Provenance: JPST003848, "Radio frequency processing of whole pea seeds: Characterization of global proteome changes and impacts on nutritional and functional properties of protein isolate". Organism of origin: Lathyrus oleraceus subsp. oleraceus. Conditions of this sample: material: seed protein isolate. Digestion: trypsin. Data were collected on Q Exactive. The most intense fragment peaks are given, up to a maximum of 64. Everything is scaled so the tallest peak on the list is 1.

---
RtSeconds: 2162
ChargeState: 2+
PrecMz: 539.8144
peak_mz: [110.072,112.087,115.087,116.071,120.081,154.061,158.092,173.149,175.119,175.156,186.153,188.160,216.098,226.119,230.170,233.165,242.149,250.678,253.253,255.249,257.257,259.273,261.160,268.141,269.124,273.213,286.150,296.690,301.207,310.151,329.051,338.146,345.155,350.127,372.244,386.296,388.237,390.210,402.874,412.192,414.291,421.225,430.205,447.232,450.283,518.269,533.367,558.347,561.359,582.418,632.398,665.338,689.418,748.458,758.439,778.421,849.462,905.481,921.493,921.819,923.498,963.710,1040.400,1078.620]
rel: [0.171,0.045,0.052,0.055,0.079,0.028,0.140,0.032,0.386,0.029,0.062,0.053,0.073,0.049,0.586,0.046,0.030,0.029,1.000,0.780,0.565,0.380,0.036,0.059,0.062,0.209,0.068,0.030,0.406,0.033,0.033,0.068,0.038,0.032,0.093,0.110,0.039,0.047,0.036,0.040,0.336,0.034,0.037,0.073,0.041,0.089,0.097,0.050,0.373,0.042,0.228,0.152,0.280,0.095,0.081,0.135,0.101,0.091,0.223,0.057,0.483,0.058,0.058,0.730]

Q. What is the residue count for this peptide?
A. Residues: 8.

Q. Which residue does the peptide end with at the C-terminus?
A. Arginine, written R.

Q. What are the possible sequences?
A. (+229.16)-ALFAGSQR
Estimated confidence: near certain
Other candidates: nothing close

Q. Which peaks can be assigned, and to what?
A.
y1	175.119
y3	390.210
y4	447.232
y5	518.269
y6	665.338
y7	778.421
b1	301.207
b2	414.291
b3	561.359
b4	632.398
b5	689.418
y1-NH3	158.092
y2-NH3	286.150
y4-NH3	430.205
b6-H2O	758.439
a1	273.213
a2	386.296
a3	533.367
prec	1078.620
internal-AGS	216.098
Imm-R-NH3	112.087
Imm-F	120.081
cleaved tag	230.170

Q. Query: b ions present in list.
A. b1, b2, b3, b4 and b5.

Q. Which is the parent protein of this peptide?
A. Probable glucan 1,3-alpha-glucosidase (KIW84_051910, A0A9D5AGN1, Pisum sativum), residues 566 to 573.